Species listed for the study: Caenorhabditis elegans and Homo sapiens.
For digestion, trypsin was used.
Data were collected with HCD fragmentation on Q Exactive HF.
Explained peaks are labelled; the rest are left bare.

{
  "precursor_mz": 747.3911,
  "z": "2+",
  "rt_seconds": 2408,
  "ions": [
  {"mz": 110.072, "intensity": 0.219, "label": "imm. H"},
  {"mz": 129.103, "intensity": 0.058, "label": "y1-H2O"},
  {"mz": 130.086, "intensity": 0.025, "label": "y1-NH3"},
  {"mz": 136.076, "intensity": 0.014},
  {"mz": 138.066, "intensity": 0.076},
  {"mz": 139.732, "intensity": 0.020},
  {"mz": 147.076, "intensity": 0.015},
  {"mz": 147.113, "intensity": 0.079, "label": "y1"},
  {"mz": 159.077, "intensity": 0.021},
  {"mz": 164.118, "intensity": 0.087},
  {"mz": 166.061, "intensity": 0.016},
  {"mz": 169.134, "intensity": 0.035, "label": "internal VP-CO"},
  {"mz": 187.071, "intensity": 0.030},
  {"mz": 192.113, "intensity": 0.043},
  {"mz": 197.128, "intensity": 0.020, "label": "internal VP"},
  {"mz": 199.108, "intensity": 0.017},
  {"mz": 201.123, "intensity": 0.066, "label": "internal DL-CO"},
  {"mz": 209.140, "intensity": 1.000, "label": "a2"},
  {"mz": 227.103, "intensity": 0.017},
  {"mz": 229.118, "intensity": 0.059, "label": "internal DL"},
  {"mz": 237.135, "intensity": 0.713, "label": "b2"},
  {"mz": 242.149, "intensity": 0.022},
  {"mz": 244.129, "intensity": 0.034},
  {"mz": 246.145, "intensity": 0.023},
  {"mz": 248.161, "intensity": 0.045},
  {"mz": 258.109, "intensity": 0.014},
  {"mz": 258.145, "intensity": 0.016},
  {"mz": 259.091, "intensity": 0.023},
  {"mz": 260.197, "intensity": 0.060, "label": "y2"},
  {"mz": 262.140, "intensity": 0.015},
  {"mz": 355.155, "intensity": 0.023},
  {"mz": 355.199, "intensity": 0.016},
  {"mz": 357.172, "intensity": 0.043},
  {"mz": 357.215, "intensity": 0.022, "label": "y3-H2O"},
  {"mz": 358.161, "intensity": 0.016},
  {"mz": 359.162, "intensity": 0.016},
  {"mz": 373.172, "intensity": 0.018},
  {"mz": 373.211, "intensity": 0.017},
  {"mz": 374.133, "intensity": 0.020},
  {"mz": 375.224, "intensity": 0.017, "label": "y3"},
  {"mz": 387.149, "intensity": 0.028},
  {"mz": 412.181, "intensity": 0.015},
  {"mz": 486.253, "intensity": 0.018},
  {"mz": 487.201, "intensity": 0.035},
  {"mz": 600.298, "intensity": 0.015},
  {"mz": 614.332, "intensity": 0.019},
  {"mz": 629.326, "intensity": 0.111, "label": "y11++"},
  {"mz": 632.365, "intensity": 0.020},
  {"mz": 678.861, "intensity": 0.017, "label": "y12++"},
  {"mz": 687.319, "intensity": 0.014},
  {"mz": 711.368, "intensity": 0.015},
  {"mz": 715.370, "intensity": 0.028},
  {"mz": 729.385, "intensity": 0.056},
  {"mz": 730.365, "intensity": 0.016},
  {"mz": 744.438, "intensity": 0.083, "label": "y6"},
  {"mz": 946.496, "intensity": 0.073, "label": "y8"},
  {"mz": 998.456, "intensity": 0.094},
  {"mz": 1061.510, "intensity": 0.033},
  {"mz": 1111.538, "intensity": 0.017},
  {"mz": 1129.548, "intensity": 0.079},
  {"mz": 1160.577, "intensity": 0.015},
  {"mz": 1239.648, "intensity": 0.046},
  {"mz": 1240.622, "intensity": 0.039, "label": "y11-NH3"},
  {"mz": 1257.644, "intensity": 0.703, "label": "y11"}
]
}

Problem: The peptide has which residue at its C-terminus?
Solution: That is lysine (K).

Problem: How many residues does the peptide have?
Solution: Its length is 13 residues.

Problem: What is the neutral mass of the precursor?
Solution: From (m/z − 1.00728) × 2 we get 1492.768 Da.

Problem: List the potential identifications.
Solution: HVPVDSDNRVDLK
Probability correct: 99%
Other contenders: nothing close

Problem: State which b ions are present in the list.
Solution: b2.

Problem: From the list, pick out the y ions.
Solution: y1, y2, y3, y6, y8, y11 and y12.

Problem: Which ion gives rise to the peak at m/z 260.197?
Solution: m/z 260.197 is labelled y2, which refers to the last 2 residues (LK), charge 1+.